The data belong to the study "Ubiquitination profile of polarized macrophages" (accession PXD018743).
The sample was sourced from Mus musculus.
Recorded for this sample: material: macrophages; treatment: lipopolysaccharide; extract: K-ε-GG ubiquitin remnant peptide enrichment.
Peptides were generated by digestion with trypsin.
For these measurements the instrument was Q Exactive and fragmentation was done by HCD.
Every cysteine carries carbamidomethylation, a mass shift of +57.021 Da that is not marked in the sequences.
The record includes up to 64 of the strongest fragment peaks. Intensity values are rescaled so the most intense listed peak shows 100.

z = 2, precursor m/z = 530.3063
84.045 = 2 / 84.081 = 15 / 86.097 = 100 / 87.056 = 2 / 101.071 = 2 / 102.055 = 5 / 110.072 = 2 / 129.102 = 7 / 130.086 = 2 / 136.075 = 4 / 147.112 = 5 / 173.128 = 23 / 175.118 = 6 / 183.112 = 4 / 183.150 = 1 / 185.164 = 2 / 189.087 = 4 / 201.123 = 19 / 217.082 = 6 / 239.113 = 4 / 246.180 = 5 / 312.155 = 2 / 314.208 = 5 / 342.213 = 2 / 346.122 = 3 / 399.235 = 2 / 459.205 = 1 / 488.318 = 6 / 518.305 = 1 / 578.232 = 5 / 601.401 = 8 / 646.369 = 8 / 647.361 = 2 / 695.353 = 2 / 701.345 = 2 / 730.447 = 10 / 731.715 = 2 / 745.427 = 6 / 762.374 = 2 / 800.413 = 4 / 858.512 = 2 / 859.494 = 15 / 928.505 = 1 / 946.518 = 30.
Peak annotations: y1 +K 147.112, y2 +V 246.180, y3 +K(+114.04) 488.318, y4 +L 601.401, y5 +E 730.447, y6 +E 859.494, y7 +S 946.518, b2 +IS 201.123, b4 +EE 459.205, y1-H2O 129.102, y1-NH3 130.086, y7-H2O 928.505, b2-H2O 183.112, b3-H2O 312.155, a2 173.128, int(SE-CO) 189.087, int(SE) 217.082, int(K(+114.04)V) 342.213, int(SEE) 346.122, E-H2O immonium 84.045, K-NH3 immonium 84.081, L/I immonium 86.097, E immonium 102.055
Peptide candidates:
- ISEELK(+114.04)VK [near certain, 99%]
PTMs: a diglycine remnant of ubiquitin on K6
Calculated mass: 1058.5972 Da
Precursor error: +0.8 ppm
Bonds covered: 7 of 7
Protein: Active breakpoint cluster region-related protein (Abr, Q5SSL4)
Protein's organism: Mus musculus
Residues the ladder does not order: none